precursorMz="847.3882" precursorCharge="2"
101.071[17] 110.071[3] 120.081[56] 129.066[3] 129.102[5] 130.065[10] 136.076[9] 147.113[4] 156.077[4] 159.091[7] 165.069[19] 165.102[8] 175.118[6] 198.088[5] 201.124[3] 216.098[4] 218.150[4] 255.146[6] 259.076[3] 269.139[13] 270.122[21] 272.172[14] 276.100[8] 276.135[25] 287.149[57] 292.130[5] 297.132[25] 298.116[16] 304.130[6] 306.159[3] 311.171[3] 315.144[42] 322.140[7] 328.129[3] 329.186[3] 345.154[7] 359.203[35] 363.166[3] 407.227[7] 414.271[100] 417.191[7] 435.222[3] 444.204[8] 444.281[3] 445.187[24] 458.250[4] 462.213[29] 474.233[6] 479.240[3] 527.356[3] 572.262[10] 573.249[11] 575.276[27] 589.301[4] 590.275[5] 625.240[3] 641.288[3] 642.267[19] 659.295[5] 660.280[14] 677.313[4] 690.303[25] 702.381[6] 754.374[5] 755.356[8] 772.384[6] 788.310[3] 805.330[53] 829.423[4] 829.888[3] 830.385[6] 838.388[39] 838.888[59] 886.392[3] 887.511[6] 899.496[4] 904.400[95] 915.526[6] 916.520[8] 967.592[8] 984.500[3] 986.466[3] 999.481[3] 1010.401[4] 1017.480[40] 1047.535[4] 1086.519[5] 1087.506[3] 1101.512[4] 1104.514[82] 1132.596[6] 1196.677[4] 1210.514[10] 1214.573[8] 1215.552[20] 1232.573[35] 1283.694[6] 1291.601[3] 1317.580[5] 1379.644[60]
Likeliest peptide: QWFQSIVDDTDSPR - 90%
Modified residues: none | Monoisotopic mass: 1692.7744 Da | Precursor error: -7.4 ppm | Matched intensity: 70% | Observed mass: 1692.762 Da | Order not fixed by the main ion series: Q1-W2
Fragment matches:
m/z 101.071: a1
m/z 120.081: Imm-F
m/z 159.091: Imm-W
m/z 175.118: y1
m/z 198.088: int(QS-H2O)
m/z 201.124: int(SI)
m/z 216.098: int(QS)
m/z 255.146: y2-NH3
m/z 272.172: y2
m/z 276.135: int(FQ)
m/z 287.149: a2
m/z 297.132: b2-H2O
m/z 298.116: b2-NH3
m/z 315.144: b2
m/z 345.154: int(FQS-H2O)
m/z 359.203: y3
m/z 363.166: int(FQS)
m/z 444.204: b3-H2O
m/z 445.187: b3-NH3
m/z 462.213: b3
m/z 474.233: y4
m/z 572.262: b4-H2O
m/z 573.249: b4-NH3
m/z 575.276: y5
m/z 590.275: b4
m/z 659.295: b5-H2O
m/z 660.280: b5-NH3
m/z 690.303: y6
m/z 772.384: b6-H2O
m/z 788.310: y7-NH3
m/z 805.330: y7
m/z 838.388: precursor-H2O^2
m/z 838.888: precursor-NH3^2
m/z 886.392: y8-H2O
m/z 904.400: y8
m/z 986.466: b8-H2O
m/z 999.481: y9-H2O
m/z 1017.480: y9
m/z 1104.514: y10
m/z 1214.573: y11-H2O
m/z 1215.552: y11-NH3
m/z 1232.573: y11
m/z 1317.580: b11-H2O
m/z 1379.644: y12

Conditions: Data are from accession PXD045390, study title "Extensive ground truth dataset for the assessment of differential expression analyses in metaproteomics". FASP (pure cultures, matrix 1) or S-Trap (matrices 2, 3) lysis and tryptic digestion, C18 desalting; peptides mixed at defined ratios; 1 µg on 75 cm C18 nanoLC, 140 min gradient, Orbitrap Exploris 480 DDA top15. The peptides come from proteins digested with trypsin. Acquisition: HCD on Orbitrap Exploris 480.